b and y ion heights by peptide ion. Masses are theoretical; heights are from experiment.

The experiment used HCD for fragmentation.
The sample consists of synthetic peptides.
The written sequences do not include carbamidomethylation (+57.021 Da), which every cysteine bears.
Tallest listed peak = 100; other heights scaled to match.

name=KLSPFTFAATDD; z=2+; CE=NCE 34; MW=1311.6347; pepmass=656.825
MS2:
134.045; 31 = y1+ / 242.186; 14 = b2+ / 249.072; 100 = y2+ / 329.218; 28 = b3+ / 337.697; 3 = b6++ /
350.119; 36 = y3+ / 411.231; 5 = b7++ / 421.157; 10 = y4+ / 446.750; 12 = b8++ / 482.269; 3 = b9++ /
492.194; 4 = y5+ / 532.792; 2 = b10++ / 573.340; 11 = b5+ / 639.262; 2 = y6+ / 674.387; 24 = b6+ /
821.456; 34 = b7+ / 892.493; 36 = b8+ / 963.530; 32 = b9+ / 984.431; 2 = y9+ / 1064.578; 9 = b10+ /
1179.604; 2 = b11+
$$$$

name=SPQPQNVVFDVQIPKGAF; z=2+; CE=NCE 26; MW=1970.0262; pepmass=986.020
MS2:
185.092; 2 = b2+ / 313.151; 8 = b3+ / 422.240; 4 = y4+ / 519.293; 100 = y5+ / 538.262; 2 = b5+ /
632.377; 10 = y6+ / 652.305; 3 = b6+ / 751.373; 11 = b7+ / 760.435; 6 = y7+ / 829.949; 43 = y15++ /
850.442; 8 = b8+ / 859.504; 10 = y8+ / 867.962; 4 = b16++ / 893.978; 9 = y16++ / 903.481; 14 = b17++ /
942.504; 6 = y17++ / 974.531; 8 = y9+ / 997.510; 3 = b9+ / 1112.537; 8 = b10+ / 1121.599; 12 = y10+ /
1211.605; 5 = b11+ / 1220.667; 14 = y11+ / 1319.736; 4 = y12+ / 1339.664; 8 = b12+ / 1433.779; 4 = y13+ /
1452.748; 23 = b13+ / 1658.890; 16 = y15+
$$$$

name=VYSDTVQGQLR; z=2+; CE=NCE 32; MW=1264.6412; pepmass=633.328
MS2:
175.119; 10 = y1+ / 263.139; 25 = b2+ / 288.203; 4 = y2+ / 350.171; 4 = b3+ / 416.262; 2 = y3+ /
465.198; 4 = b4+ / 473.283; 28 = y4+ / 502.262; 2 = y9++ / 583.794; 7 = y10++ / 601.342; 44 = y5+ /
700.410; 27 = y6+ / 801.458; 41 = y7+ / 916.485; 26 = y8+ / 1003.517; 100 = y9+ / 1166.580; 12 = y10+
$$$$

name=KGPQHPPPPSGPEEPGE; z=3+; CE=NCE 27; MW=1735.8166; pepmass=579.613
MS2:
148.060; 7 = y1+ / 205.082; 5 = y2+ / 302.135; 82 = y3+ / 420.230; 2 = b8++ / 431.177; 2 = y4+ /
512.272; 2 = b10++ / 540.783; 7 = b11++ / 548.294; 18 = b5+ / 589.309; 2 = b12++ / 645.347; 3 = b6+ /
653.831; 22 = b13++ / 718.352; 100 = b14++ / 742.399; 1 = b7+ / 795.389; 7 = b16++ / 839.452; 1 = b8+ /
1023.537; 2 = b10+ / 1080.558; 3 = b11+
$$$$

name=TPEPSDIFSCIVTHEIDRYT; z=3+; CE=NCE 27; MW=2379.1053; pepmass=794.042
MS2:
199.108; 25 = b2+ / 283.129; 2 = y2+ / 328.150; 28 = b3+ / 439.230; 6 = y3+ / 467.225; 5 = y7++ /
517.749; 5 = y8++ / 567.283; 4 = y9++ / 627.262; 2 = b6+ / 667.341; 5 = y5+ / 740.346; 3 = b7+ /
747.356; 13 = y12++ / 792.872; 3 = b14++ / 796.384; 9 = y6+ / 820.891; 21 = y13++ / 857.393; 2 = b15++ /
877.433; 8 = y14++ / 933.442; 9 = y7+ / 934.946; 6 = y15++ / 974.447; 3 = b9+ / 978.462; 11 = y16++ /
1026.988; 100 = y17++ / 1034.490; 13 = y8+ / 1091.510; 19 = y18++ / 1133.559; 6 = y9+ / 1246.643; 3 = y10+ /
1247.561; 2 = b11+
$$$$

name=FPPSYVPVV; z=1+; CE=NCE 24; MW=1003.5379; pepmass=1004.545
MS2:
245.128; 2 = b2+ / 314.207; 4 = y3+ / 413.276; 4 = y4+ / 429.213; 1 = b4+ / 592.277; 7 = b5+ /
691.345; 100 = b6+ / 760.424; 3 = y7+ / 788.398; 2 = b7+ / 857.477; 4 = y8+ / 887.466; 9 = b8+
$$$$